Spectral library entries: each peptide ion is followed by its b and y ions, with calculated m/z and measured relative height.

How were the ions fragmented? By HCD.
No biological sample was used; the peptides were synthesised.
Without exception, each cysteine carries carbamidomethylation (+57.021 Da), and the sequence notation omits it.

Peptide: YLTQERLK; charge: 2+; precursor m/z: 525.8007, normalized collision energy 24
```
147.113	0.05 y1
277.155	0.32 b2
378.202	0.08 b3
387.727	0.50 y6^2
416.298	0.08 y3
444.269	0.21 y7^2
545.341	0.08 y4
673.399	0.18 y5
774.447	1.00 y6
791.405	0.05 b6
887.531	0.08 y7
904.489	0.05 b7
```

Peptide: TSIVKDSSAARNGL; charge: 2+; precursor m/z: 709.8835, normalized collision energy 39
```
189.087	0.32 b2
302.171	0.24 b3
401.239	0.02 b4
459.267	0.05 y4
509.767	0.19 y10^2
530.305	0.08 y5
559.302	0.06 y11^2
601.342	0.11 y6
615.844	0.02 y12^2
644.361	0.04 b6
659.360	0.03 y13^2
688.374	0.17 y7
775.406	0.81 y8
890.433	1.00 y9
1018.528	0.81 y10
1117.596	0.40 y11
1230.680	0.06 y12
```

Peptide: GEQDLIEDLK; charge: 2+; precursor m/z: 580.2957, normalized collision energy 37
```
147.113	0.43 y1
187.071	0.57 b2
260.197	1.00 y2
315.130	0.08 b3
375.224	0.46 y3
430.157	0.09 b4
487.264	0.04 y8^2
504.266	0.72 y4
543.241	0.04 b5
617.350	0.61 y5
730.435	0.31 y6
845.461	0.37 y7
973.520	0.09 y8
```

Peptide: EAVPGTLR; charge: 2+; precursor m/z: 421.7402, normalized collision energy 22
```
201.087	0.28 b2
272.166	0.97 y5^2
300.155	0.10 b3
321.700	0.07 y6^2
446.272	0.06 y4
543.325	1.00 y5
642.393	0.05 y6
```

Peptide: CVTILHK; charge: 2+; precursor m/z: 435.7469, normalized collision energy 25
```
147.113	0.55 y1
260.106	0.25 b2
284.172	0.15 y2
306.197	0.01 y5^2
361.154	0.07 b3
362.694	0.04 b6^2
397.256	0.16 y3
474.238	0.02 b4
510.340	0.09 y4
611.388	1.00 y5
710.456	0.09 y6
724.381	0.14 b6
```